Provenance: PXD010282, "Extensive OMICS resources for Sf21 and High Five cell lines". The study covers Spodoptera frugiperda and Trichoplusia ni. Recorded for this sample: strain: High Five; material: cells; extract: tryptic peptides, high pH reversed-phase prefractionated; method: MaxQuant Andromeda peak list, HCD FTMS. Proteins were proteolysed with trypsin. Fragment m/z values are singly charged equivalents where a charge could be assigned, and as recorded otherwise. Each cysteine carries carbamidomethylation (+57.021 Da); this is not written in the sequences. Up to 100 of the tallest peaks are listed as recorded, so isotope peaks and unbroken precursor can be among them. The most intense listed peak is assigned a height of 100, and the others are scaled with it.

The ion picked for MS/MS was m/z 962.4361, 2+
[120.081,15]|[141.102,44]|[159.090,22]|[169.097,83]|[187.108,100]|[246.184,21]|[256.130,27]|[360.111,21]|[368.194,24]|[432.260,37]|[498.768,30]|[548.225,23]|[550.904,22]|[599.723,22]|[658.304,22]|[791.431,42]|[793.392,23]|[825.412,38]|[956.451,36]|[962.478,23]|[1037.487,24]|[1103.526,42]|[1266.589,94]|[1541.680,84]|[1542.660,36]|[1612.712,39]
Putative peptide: DVPASGMYFMTYEWVK
Estimated confidence: 0.99
Molecular formula: C90H126N18O25S2; Monoisotopic mass: 1922.8583 Da; Backbone bonds with an ion: 8 of 15; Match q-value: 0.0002
Assigned peaks:
a2 187.108
y9 1266.589
y12 1541.680
internal-PA 169.097
internal-PA-CO 141.102
y8 1103.526
y13 1612.712
y6 825.412
y3 432.260
y7 956.451
internal-PAS 256.130
immonium W 159.090
y2 246.184
immonium F 120.081